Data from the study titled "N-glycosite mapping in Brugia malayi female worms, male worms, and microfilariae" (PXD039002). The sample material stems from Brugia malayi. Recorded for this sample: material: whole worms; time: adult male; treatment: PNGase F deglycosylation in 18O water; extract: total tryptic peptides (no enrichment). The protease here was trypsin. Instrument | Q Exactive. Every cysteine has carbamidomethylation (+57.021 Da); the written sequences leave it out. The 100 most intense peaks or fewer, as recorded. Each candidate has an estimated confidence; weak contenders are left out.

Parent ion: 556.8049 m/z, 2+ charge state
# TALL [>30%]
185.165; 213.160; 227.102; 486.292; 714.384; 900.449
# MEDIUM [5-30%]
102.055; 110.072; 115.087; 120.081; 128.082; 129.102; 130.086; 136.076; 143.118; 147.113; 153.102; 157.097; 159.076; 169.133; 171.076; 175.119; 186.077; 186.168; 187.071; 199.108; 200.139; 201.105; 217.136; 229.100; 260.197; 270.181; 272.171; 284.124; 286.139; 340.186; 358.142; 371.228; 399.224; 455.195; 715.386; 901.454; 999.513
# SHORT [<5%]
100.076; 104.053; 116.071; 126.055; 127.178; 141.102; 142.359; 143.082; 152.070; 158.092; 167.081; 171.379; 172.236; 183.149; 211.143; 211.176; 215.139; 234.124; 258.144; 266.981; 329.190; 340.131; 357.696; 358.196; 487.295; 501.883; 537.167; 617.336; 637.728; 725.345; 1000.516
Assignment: IVGEPMPEIK
Posterior probability: 99%
Mods: none
Precursor mass error: +0.5 ppm
Matched intensity: 78%
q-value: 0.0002
Identified fragments: y1 +K (147.113), y2 +I (260.197), y4 +PE (486.292), y5 +M (617.336), y6 +P (714.384), y6^2 (357.696), y8 +GE (900.449), y9 +V (999.513), b2 +IV (213.160), b3 +G (270.181), b4 +E (399.224), y1-18 (129.102), y1-17 (130.086), y3-18 (371.228), a2 (185.165), VG internal (157.097), GE-28 internal (159.076), GE internal (187.071), EP-28 internal (199.108), PM-28 internal (201.105), EP internal (227.102), PM internal (229.100), GEP internal (284.124), VGE internal (286.139), EPM-18 internal (340.131), PEI internal (340.186), EPM internal (358.142), EPMP internal (455.195), immonium E (102.055), immonium M (104.053), a2 13C (186.168), y6^2 13C (358.196), y4 13C (487.295), y6 13C (715.386), y8 13C (901.454), y9 13C (1000.516)